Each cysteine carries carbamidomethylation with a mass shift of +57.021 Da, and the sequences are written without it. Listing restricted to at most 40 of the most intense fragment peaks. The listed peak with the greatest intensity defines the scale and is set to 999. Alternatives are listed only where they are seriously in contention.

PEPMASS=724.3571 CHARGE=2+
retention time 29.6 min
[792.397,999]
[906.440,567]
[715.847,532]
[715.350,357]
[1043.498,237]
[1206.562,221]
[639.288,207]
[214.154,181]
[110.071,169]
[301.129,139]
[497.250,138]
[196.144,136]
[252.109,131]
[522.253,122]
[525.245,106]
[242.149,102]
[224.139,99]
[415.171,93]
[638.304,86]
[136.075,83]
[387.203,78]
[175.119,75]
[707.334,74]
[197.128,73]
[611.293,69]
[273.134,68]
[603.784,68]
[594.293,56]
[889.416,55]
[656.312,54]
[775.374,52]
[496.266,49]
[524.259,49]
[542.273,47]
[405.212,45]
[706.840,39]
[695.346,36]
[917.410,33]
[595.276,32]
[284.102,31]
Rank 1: QIYHNPTANSFR
Certainty: 99%
Alternative assignments: none
Modifications: none
Elemental formula: C64H94N20O19
Bond coverage: 7 of 11
Protein: Vasodilator-stimulated phosphoprotein (VASP, P50552)
Protein positions: 37-48
Measured neutral mass: 1446.700 Da
Fragment assignments:
- 792.40: y7
- 906.44: y8
- 715.85: parent-NH3++
- 715.35: parent-H2O++
- 1043.50: y9
- 1206.56: y10
- 639.29: b5-NH3
- 214.15: a2
- 110.07: imm. H
- 301.13: internal YH
- 252.11: internal HN
- 522.25: y9++
- 525.25: b4-NH3
- 242.15: b2
- 224.14: b2-H2O
- 415.17: internal YHN
- 638.30: b5-H2O
- 136.08: imm. Y
- 387.20: b3-H2O
- 175.12: y1
- 273.13: internal YH-CO
- 603.78: y10++
- 594.29: y5
- 889.42: y8-NH3
- 656.31: b5
- 775.37: y7-NH3
- 524.26: b4-H2O
- 542.27: b4
- 405.21: b3
- 695.35: y6
- 595.28: y10-NH3++

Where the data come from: Source species: Homo sapiens. Fragmentation type: HCD.